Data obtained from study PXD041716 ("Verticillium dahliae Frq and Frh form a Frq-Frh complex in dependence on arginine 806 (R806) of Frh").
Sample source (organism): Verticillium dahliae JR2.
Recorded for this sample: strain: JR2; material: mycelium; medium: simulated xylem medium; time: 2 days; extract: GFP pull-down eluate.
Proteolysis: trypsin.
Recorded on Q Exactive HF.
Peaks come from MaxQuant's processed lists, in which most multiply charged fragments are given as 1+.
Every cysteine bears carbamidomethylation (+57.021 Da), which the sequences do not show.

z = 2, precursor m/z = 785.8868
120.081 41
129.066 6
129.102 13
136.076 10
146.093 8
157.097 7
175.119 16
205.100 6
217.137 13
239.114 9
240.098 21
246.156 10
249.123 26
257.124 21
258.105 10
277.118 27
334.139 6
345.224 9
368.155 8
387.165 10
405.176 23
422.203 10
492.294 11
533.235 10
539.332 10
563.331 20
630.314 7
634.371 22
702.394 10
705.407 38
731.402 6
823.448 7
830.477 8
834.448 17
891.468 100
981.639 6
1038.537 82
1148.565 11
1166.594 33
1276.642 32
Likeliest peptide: FEQQFGEAAAFVAR 99%
Mods: none | Theoretical neutral mass: 1569.7576 Da | Share of listed intensity explained: 75% | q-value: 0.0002 | Residues whose order the peaks leave open: F1-E2
Annotated peaks: immonium F at 120.081; y1 at 175.119; y2 at 246.156; a2 at 249.123; internal QQ at 257.124; b2 at 277.118; internal FGE at 334.139; y3 at 345.224; b3-18 at 387.165; b3 at 405.176; y4 at 492.294; b4 at 533.235; y5 at 563.331; y6 at 634.371; y7 at 705.407; y8 at 834.448; y9 at 891.468; y10 at 1038.537; y11 at 1166.594; y12-18 at 1276.642